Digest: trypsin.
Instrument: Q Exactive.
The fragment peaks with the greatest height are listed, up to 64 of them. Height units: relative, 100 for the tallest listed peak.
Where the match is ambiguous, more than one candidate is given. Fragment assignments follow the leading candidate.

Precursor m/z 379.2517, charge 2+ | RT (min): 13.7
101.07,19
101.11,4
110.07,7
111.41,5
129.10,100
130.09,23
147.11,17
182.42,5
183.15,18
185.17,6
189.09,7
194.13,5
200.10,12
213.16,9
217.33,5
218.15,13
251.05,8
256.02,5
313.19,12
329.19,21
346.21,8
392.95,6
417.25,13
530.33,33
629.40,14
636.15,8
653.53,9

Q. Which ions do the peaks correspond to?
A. {"101.07": "immonium Q", "101.11": "a1", "129.10": "y1-18", "130.09": "y1-17", "147.11": "y1", "218.15": "y2", "313.19": "internal LAQ", "329.19": "y3-17", "346.21": "y3", "417.25": "y4", "530.33": "y5", "629.40": "y6"}

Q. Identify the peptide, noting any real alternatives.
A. KVLAQAK
How sure: 99%

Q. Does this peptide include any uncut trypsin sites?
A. The enzyme failed to cut after K1, giving a count of 1.